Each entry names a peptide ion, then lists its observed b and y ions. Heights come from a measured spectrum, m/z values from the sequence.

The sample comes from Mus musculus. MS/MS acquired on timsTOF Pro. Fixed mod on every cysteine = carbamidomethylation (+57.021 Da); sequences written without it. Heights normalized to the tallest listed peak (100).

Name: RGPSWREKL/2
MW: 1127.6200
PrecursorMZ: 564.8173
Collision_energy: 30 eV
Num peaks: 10
389.24 65 y3
398.21 56 b4
545.34 81 y4
584.29 42 b5
731.42 81 y5
740.40 25 b6
818.45 70 y6
869.44 72 b7
915.50 62 y7
972.53 100 y8

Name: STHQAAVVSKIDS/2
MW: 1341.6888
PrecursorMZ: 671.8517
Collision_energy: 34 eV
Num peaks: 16
326.15 35 b3
334.16 35 y3
454.20 36 b4
462.26 31 y4
525.24 40 b5
549.29 100 y5
596.28 97 b6
648.36 53 y6
695.35 56 b7
747.42 53 y7
794.42 48 b8
818.46 48 y8
881.45 29 b9
889.50 69 y9
1009.54 69 b10
1017.56 35 y10

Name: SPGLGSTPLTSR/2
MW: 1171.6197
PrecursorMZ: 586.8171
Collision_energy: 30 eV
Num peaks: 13
355.20 84 b4
476.28 52 y4
499.25 48 b6
573.34 50 y5
600.30 44 b7
674.38 42 y6
761.42 31 y7
818.44 100 y8
911.48 39 b10
931.52 44 y9
988.54 24 y10
998.52 48 b11
1085.59 60 y11

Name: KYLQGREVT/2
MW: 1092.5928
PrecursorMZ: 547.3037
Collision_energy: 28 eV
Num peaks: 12
348.18 13 y3
405.25 27 b3
504.28 9 y4
533.31 11 b4
561.30 56 y5
590.33 12 b5
689.36 11 y6
746.43 8 b6
802.44 100 y7
875.47 14 b7
965.51 88 y8
974.54 17 b8

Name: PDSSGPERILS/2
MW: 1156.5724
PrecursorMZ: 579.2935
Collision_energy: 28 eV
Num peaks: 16
300.12 29 b3
332.22 32 y3
387.15 41 b4
444.17 95 b5
488.32 40 y4
541.23 15 b6
617.36 20 y5
670.27 17 b7
714.41 100 y6
771.44 82 y7
826.37 26 b8
858.47 70 y8
939.45 33 b9
945.50 79 y9
1052.54 46 b10
1060.53 54 y10

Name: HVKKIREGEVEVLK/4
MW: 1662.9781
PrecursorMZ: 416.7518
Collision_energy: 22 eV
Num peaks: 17
359.27 84 y3
365.23 7 b3
474.79 66 b8^2+
488.31 41 y4
493.32 23 b4
529.80 42 y9^2+
539.31 100 b9^2+
586.34 21 y10^2+
587.38 30 y5
588.85 28 b10^2+
606.41 12 b5
650.39 27 y11^2+
653.37 37 b11^2+
702.90 36 b12^2+
716.42 21 y6
773.44 16 y7
1077.62 23 b9

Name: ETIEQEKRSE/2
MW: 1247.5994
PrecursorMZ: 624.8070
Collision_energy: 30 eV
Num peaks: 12
344.18 17 b3
391.19 41 y3
473.22 29 b4
519.29 77 y4
601.28 36 b5
648.33 39 y5
730.33 37 b6
776.39 78 y6
858.42 16 b7
905.43 100 y7
1014.52 22 b8
1018.52 54 y8

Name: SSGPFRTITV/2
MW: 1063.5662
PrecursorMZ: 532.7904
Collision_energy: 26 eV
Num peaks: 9
476.21 54 b5
632.32 59 b6
733.36 55 b7
736.44 38 y6
833.49 70 y7
846.45 100 b8
890.51 80 y8
947.49 47 b9
977.54 63 y9

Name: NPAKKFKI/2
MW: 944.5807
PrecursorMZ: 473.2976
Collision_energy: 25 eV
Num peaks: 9
407.27 44 y3
411.24 58 b4
535.36 100 y4
539.33 30 b5
663.46 66 y5
686.40 7 b6
734.49 36 y6
814.49 47 b7
831.55 48 y7

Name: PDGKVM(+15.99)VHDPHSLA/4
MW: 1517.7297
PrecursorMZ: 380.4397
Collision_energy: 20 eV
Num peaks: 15
320.16 35 y6^2+
398.20 32 b4
427.23 37 y4
438.22 46 y8^2+
440.72 33 b8^2+
497.27 5 b5
498.23 100 b9^2+
524.28 34 y5
546.76 29 b10^2+
615.29 22 b11^2+
639.31 22 y6
644.31 34 b6
743.38 8 b7
776.37 13 y7
880.43 33 b8

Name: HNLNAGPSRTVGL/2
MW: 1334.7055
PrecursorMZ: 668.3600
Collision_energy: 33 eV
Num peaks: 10
365.19 70 b3
479.24 13 b4
550.27 67 b5
607.29 31 b6
704.35 30 b7
729.43 11 y7
786.45 100 y8
857.48 63 y9
971.53 61 y10
1084.61 57 y11